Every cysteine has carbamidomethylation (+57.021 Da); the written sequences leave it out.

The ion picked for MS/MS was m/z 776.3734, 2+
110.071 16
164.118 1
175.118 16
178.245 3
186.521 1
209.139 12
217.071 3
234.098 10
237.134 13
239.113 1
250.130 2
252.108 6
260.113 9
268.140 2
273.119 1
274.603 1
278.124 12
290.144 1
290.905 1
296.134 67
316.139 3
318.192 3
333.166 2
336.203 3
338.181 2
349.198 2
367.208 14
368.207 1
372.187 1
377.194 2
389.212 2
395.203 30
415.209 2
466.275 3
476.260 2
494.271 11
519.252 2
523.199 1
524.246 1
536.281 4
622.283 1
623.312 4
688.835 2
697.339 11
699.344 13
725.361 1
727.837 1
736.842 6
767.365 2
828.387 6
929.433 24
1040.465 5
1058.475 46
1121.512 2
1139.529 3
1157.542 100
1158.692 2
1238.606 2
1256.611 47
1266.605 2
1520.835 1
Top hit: GTHVVETEYFVDR
Certainty: confident
PTMs: none
Calculated mass: 1550.7365 Da
Precursor error: -2.8 ppm
Matched intensity: 87%
Precursor neutral mass: 1550.732 Da
Identified fragments:
- 1157.542: y9
- 296.134: b3
- 1256.611: y10
- 1058.475: y8
- 395.203: b4
- 929.433: y7
- 175.118: y1
- 110.071: imm. H
- 367.208: a4
- 699.344: y5
- 237.134: int HV
- 278.124: b3-H2O
- 209.139: int HV-CO
- 697.339: y11(2+)
- 494.271: b5
- 828.387: y6
- 1040.465: y8-H2O
- 536.281: y4
- 623.312: b6
- 1139.529: y9-H2O
- 336.203: int HVV
- 466.275: a5
- 377.194: b4-H2O
- 338.181: int THV
- 268.140: a3
- 389.212: y3
- 767.365: precursor-H2O(2+)
- 476.260: b5-H2O
- 519.252: y4-NH3
- 1238.606: y10-H2O
- 372.187: y3-NH3
- 239.113: int TH
- 523.199: int ETEY
- 273.119: y2-NH3
- 290.144: y2

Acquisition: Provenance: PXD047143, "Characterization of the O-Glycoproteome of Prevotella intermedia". Taxon: Prevotella intermedia ATCC 25611 = DSM 20706. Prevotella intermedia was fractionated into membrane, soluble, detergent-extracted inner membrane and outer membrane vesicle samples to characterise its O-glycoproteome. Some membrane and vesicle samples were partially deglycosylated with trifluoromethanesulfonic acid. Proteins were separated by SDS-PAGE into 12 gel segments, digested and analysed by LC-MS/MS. Recorded for this sample: strain: ATCC 25611. Cleavage enzyme: trypsin. The experiment used Orbitrap Fusion Lumos as its mass spectrometer.